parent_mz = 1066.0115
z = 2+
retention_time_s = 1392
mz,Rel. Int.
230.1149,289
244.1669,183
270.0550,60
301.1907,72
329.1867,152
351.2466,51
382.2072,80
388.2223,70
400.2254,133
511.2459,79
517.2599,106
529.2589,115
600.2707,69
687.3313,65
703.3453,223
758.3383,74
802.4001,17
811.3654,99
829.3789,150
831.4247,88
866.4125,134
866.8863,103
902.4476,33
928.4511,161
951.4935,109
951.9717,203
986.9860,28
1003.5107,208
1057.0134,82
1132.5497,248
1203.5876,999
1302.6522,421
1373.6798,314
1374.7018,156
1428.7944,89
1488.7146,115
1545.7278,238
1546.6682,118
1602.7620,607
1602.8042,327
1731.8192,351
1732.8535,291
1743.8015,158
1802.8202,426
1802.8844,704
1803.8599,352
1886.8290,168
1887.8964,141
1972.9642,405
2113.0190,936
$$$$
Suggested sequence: SAAVAEGGDAVAETAKGEEGSPK
Reliability: 0.99
Molecular formula: C87H143N25O37 | Monoisotopic mass: 2130.0077 Da | Share of listed intensity explained: 63% | Bonds covered: 17 of 22 | Protein: A-kinase anchor protein 200 (Akap200, Q9VLL3) | Protein positions: 80-102 | Taxon: Drosophila melanogaster | Order taken from the database: S1-A2, K16-E18, G20-S21, P22-K23
Fragment assignments:
m/z 230.1149: b3+
m/z 244.1669: y2+
m/z 301.1907: a4+
m/z 329.1867: b4+
m/z 382.2072: b5-H2O+
m/z 388.2223: y4+
m/z 400.2254: b5+
m/z 511.2459: b6-H2O+
m/z 517.2599: y5+
m/z 529.2589: b6+
m/z 758.3383: b9+
m/z 811.3654: b10-H2O+
m/z 829.3789: b10+
m/z 831.4247: y8+
m/z 866.4125: y18++
m/z 902.4476: y9+
m/z 928.4511: b11+
m/z 986.9860: y21++
m/z 1003.5107: y10+
m/z 1057.0134: precursor-H2O++
m/z 1132.5497: y11+
m/z 1203.5876: y12+
m/z 1302.6522: y13+
m/z 1373.6798: y14+
m/z 1488.7146: y15+
m/z 1545.7278: y16+
m/z 1602.7620: y17+
m/z 1731.8192: y18+
m/z 1743.8015: b19+
m/z 1802.8202: y19+
m/z 1887.8964: b21+
m/z 1972.9642: y21+

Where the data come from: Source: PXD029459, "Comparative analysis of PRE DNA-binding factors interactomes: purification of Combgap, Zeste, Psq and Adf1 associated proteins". The sample derives from Drosophila melanogaster. The digestion used trypsin. Instrument for these spectra: Orbitrap Fusion Lumos.